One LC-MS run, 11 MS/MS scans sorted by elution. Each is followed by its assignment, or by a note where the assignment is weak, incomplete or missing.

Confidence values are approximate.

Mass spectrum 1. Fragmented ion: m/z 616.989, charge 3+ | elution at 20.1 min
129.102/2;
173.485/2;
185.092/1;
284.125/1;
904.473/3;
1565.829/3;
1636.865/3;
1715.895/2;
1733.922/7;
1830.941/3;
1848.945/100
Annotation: 904.473: y9, 1565.829: y15, 1636.865: y16 +A, 1733.922: y17 +P, 284.125: b3 +DPA, 129.102: y1-H2O, 1715.895: y17-H2O, 185.092: a2, 1848.945: precursor
Proposed sequence: DPANGKFSKSATSPEGKK
Reliability: low

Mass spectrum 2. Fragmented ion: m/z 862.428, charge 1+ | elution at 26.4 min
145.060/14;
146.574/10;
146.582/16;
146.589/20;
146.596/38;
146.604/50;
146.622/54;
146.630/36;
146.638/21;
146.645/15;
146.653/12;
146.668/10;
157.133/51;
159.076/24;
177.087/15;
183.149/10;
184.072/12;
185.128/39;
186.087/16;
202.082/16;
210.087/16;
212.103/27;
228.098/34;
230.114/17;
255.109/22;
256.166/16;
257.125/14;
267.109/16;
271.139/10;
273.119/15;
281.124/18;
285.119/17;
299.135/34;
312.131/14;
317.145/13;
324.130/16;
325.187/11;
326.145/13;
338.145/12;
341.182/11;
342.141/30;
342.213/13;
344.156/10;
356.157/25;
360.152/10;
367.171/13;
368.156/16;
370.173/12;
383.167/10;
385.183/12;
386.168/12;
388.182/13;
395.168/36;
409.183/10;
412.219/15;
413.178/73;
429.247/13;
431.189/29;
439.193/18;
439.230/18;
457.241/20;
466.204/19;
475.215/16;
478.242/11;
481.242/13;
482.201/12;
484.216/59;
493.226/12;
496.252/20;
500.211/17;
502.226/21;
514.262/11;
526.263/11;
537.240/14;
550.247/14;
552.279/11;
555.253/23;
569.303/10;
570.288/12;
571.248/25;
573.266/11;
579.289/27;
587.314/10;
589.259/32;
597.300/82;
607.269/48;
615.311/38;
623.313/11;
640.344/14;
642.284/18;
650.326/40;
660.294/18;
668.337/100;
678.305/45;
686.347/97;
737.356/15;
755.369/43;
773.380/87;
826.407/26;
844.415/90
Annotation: 177.087: y2 +SA, 493.226: y6, 550.247: y7 +G, 607.269: y8 +G, 678.305: y9 +A, 185.128: b2 +AL, 256.166: b3 +A, 457.241: b6 +GGS, 514.262: b7 +G, 615.311: b8 +T, 686.347: b9 +A, 773.380: b10 +S, 159.076: y2-H2O, 230.114: y3-H2O, 388.182: y5-H2O, 475.215: y6-H2O, 589.259: y8-H2O, 660.294: y9-H2O, 439.230: b6-H2O, 496.252: b7-H2O, 597.300: b8-H2O, 668.337: b9-H2O, 755.369: b10-H2O, 157.133: a2, 429.247: a6, 587.314: a8, 844.415: precursor-H2O, 184.072: int. GGS-H2O, 186.087: int. AGG, 202.082: int. GGS, 273.119: int. AGGS, 317.145: int. SGTA
Proposed sequence: ALAGGSGTASA
Reliability: very high

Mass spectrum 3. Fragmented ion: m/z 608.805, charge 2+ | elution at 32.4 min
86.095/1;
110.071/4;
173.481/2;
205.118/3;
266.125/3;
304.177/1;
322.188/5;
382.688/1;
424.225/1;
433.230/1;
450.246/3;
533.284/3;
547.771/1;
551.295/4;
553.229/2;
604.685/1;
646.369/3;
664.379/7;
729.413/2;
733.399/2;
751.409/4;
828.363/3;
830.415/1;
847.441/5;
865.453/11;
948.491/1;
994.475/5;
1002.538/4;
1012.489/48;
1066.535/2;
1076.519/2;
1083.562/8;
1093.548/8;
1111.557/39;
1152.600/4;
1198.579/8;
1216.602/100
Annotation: 205.118: y2 +VS, 553.229: y5 +SNM(ox), 322.188: b3 +ALH, 450.246: b4 +Q, 551.295: b5 +T, 664.379: b6 +L, 751.409: b7 +S, 865.453: b8 +N, 433.230: b8 2+, 1012.489: b9 +M(ox), 1111.557: b10 +V, 304.177: b3-H2O, 533.284: b5-H2O, 646.369: b6-H2O, 733.399: b7-H2O, 847.441: b8-H2O, 424.225: b8-H2O 2+, 948.491: b9-CH4SO, 994.475: b9-H2O, 1093.548: b10-H2O, 547.771: b10-NH3 2+, 1083.562: a10, 1216.602: precursor, 266.125: int. HQ, 86.095: immonium L/I, 110.071: immonium H
Proposed sequence: ALHQTLSNM(ox)VS
Reliability: very high

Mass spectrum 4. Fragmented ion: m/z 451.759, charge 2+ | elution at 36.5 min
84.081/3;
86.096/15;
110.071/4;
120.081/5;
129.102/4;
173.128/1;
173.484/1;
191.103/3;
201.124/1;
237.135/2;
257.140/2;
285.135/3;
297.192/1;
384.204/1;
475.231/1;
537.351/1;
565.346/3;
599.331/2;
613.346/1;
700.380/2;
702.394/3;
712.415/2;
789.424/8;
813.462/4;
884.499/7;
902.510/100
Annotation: 191.103: y2 +TA, 475.231: y4 +HF, 702.394: y6 +KV, 789.424: y7 +S, 201.124: b2 +LS, 565.346: b5 +KVH, 712.415: b6 +F, 813.462: b7 +T, 173.128: a2, 537.351: a5, 902.510: precursor, 384.204: int. VHF, 84.081: immonium K-NH3, 86.096: immonium L/I, 110.071: immonium H, 120.081: immonium F
Proposed sequence: LSKVHFTA
Reliability: very high

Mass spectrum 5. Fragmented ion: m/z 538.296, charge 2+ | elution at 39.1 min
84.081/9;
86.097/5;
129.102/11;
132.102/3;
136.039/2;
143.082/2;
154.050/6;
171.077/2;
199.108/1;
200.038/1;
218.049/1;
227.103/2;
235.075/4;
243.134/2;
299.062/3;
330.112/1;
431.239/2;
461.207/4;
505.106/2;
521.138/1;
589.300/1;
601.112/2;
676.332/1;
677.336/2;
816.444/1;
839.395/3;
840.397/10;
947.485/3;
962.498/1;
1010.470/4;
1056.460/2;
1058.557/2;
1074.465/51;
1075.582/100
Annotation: 132.102: y1 +L, 816.444: y7, 947.485: y8 +M, 243.134: y2-H2O, 1075.582: precursor, 84.081: immonium K-NH3, 86.097: immonium L/I
Proposed sequence: KMNAKLEEL
Reliability: high
Likely co-fragmented peptide: SM(ox)YSKPECL, charge 2, m/z 537.24; its peaks: 235.075: b2, 461.207: y4, 589.300: y5, 676.332: y6, 839.395: y7

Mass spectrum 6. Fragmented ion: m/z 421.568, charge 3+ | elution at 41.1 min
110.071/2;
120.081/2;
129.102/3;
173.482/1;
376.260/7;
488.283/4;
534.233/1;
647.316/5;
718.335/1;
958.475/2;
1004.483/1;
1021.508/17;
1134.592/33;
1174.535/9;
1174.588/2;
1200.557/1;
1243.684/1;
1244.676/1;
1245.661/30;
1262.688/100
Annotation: 488.283: y4, 718.335: y6 +DD, 1021.508: y8 +FR, 1134.592: y9 +L, 1004.483: y8-NH3, 1262.688: precursor, 534.233: int. FRDD, 120.081: immonium F
Proposed sequence: KLFRDDERAL
Reliability: high

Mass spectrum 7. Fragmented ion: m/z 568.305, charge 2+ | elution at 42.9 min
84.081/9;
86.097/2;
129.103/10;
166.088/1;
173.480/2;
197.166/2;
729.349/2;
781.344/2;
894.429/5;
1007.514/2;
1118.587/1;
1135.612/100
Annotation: 166.088: y1 +F, 781.344: y7, 894.429: y8 +L, 1007.514: y9 +I, 84.081: immonium K-NH3, 86.097: immonium L/I
Proposed sequence: KILEDDKGAF
Reliability: high

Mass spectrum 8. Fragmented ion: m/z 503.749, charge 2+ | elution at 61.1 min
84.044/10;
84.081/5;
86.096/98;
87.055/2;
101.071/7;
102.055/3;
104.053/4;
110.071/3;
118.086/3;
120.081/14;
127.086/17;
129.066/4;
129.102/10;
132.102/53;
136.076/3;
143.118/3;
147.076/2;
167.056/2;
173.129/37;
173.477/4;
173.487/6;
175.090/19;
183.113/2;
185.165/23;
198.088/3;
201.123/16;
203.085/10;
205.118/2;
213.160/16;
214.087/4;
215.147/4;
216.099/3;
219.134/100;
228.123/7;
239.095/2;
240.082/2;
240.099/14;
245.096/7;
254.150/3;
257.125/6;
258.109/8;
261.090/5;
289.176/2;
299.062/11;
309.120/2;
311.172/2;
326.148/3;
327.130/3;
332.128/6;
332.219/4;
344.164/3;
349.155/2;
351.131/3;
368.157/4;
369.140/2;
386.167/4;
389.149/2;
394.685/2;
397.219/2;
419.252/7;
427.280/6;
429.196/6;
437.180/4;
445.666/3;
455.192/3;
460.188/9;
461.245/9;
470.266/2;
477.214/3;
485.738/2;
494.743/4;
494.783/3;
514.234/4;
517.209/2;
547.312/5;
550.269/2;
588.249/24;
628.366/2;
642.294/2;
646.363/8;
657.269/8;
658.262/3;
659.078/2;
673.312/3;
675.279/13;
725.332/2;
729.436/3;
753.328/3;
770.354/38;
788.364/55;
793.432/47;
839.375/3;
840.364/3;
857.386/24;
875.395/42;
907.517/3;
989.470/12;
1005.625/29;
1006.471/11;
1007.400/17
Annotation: 132.102: y1 +I, 219.134: y2 +S, 332.219: y3 +I, 419.252: y4 +S, 547.312: y5 +Q, 203.085: b2 +AM, 332.128: b3 +E, 460.188: b4 +Q, 588.249: b5 +Q, 675.279: b6 +S, 788.364: b7 +I, 875.395: b8 +S, 201.123: y2-H2O, 657.269: b6-H2O, 770.354: b7-H2O, 857.386: b8-H2O, 175.090: a2, 494.743: precursor-H2O 2+, 198.088: int. QS-H2O, 216.099: int. QS, 240.099: int. EQ-H2O, 257.125: int. QQ, 258.109: int. EQ, 261.090: int. ME, 368.157: int. EQQ-H2O, 386.167: int. EQQ, 389.149: int. MEQ, 517.209: int. MEQQ, 84.044: immonium E-H2O, 86.096: immonium L/I, 101.071: immonium Q, 102.055: immonium E, 104.053: immonium M
Proposed sequence: AMEQQSISI
Reliability: low
Other possibilities: AMEQQSISL, low
The I/L forms fit the peaks equally well.

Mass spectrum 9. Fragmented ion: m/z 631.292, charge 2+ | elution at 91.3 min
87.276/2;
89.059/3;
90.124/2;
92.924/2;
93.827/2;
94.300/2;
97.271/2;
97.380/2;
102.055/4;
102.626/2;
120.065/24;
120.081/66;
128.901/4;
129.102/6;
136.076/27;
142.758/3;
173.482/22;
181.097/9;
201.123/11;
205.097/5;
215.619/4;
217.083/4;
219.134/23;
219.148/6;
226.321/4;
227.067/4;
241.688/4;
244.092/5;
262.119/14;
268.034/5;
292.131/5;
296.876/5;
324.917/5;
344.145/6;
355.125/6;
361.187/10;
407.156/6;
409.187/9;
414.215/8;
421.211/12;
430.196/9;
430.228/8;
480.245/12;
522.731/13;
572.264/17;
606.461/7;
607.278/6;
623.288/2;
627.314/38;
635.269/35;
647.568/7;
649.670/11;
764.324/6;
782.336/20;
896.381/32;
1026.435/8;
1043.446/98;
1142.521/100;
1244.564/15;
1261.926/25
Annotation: 120.065: y1 +T, 219.134: y2 +V, 480.245: y5 +GGF, 627.314: y6 +F, 292.131: b2 +YQ, 407.156: b3 +D, 635.269: b5 +EV, 782.336: b6 +F, 896.381: b8 +GG, 1043.446: b9 +F, 1142.521: b10 +V, 102.055: y1-H2O, 201.123: y2-H2O, 764.324: b6-H2O, 205.097: int. FG, 244.092: int. QD, 262.119: int. FGG, 344.145: int. DEV, 361.187: int. VFGG, 409.187: int. FGGF, 120.081: immonium F, 136.076: immonium Y
Proposed sequence: YQDEVFGGFVT
Reliability: very high

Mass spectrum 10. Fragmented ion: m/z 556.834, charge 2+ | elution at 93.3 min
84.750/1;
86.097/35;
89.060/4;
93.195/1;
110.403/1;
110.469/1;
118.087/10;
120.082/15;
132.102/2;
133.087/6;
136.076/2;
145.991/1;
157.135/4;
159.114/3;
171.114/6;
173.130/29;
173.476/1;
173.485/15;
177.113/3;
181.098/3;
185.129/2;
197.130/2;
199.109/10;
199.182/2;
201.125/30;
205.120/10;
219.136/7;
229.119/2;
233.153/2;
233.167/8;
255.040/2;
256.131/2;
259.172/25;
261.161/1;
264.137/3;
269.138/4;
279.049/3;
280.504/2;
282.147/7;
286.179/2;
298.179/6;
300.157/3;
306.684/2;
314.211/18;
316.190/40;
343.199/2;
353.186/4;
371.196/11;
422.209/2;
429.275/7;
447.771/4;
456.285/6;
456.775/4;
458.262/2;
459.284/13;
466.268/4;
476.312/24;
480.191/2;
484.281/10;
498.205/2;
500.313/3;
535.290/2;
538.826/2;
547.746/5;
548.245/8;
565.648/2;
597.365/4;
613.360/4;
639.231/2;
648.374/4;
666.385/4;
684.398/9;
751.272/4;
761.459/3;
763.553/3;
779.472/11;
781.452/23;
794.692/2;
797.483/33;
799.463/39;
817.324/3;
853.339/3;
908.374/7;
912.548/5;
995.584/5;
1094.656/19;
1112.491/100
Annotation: 118.087: y1 +V, 219.136: y2 +T, 316.190: y3 +P, 429.275: y4 +L, 500.313: y5 +A, 799.463: y8 +PTT, 912.548: y9 +L, 201.125: b2 +SI, 314.211: b3 +L, 613.360: b6 +PTT, 684.398: b7 +A, 797.483: b8 +L, 995.584: b10 +PT, 298.179: y3-H2O, 781.452: y8-H2O, 666.385: b7-H2O, 779.472: b8-H2O, 173.130: a2, 157.135: int. AL-CO, 171.114: int. PT-CO, 181.098: int. PT-H2O, 185.129: int. AL, 199.109: int. PT, 282.147: int. PTT-H2O, 286.179: int. TAL, 300.157: int. PTT, 371.196: int. PTTA, 484.281: int. PTTAL, 86.097: immonium L/I
Proposed sequence: SILPTTALPTV
Reliability: very high

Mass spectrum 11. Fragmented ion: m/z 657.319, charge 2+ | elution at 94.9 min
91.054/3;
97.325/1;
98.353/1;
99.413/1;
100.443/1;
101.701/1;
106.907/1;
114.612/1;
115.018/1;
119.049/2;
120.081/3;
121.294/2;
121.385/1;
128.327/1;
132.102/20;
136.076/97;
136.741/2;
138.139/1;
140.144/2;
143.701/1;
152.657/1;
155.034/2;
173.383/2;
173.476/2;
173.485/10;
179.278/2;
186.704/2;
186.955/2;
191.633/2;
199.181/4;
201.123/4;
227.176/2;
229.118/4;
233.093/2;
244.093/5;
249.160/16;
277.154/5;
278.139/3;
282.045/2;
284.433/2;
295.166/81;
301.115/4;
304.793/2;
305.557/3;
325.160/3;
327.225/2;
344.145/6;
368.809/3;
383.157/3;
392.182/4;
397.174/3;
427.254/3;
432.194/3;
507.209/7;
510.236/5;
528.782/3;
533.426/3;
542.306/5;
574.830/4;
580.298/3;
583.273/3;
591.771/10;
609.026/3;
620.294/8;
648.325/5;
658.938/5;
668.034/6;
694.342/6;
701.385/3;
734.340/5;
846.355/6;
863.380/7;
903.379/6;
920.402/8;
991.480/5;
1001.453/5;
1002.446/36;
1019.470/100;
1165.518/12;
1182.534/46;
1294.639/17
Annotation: 132.102: y1 +I, 295.166: y2 +Y, 580.298: y5 +EGV, 694.342: y6 +N, 277.154: b2 +YL, 392.182: b3 +D, 507.209: b4 +D, 620.294: b5 +L, 734.340: b6 +N, 863.380: b7 +E, 920.402: b8 +G, 1019.470: b9 +V, 1182.534: b10 +Y, 846.355: b7-NH3, 903.379: b8-NH3, 1001.453: b9-H2O, 1002.446: b9-NH3, 249.160: a2, 991.480: a9, 201.123: int. LD-CO, 229.118: int. LD, 244.093: int. NE, 301.115: int. NEG, 344.145: int. LDD, 136.076: immonium Y
Proposed sequence: YLDDLNEGVYI
Reliability: very high

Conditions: Organism: Homo sapiens. The sample: run type: fraction series; strain: SK-N-MC expressing HLA-A*02:01; material: cells; health: Ewing sarcoma; treatment: untreated; extract: HLA class I peptides (bb7.2 immunoprecipitation); fraction: 7. Peptides analyzed as is, no protease digest. Instrument | Orbitrap Fusion.